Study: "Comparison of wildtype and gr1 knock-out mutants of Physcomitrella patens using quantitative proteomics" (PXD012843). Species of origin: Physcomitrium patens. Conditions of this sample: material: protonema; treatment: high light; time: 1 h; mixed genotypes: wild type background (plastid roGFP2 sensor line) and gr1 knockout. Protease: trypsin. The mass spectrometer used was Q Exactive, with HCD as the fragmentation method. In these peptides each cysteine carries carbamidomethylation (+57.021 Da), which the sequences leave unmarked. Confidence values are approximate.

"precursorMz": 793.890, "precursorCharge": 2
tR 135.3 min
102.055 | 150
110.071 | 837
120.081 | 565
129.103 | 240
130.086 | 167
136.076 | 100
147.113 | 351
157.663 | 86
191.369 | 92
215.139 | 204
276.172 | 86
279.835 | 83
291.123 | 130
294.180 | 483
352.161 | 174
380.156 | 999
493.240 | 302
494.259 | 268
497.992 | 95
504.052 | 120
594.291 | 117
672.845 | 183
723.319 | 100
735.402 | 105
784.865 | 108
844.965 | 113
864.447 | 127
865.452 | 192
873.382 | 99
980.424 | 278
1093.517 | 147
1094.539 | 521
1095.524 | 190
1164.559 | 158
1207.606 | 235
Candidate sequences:
1. [Acetyl]-AEHLTEEQIAEFK (firm)
Modified residues: acetylation on the N-terminus; Calculated mass: 1585.7624 Da; Share of listed intensity explained: 83%; Bonds covered: 11 of 12; Order not shown by the fragments: A1-E2
Peak labels: 147.113 (y1), 294.180 (y2), 494.259 (y4), 735.402 (y6), 864.447 (y7), 1094.539 (y9), 1207.606 (y10), 672.845 (y11++), 380.156 (b3), 493.240 (b4), 594.291 (b5), 723.319 (b6), 980.424 (b8), 1093.517 (b9), 1164.559 (b10), 129.103 (y1-H2O), 130.086 (y1-NH3), 276.172 (y2-H2O), 352.161 (a3), 215.139 (internal-LT), 102.055 (imm(E)), 110.071 (imm(H)), 120.081 (imm(F))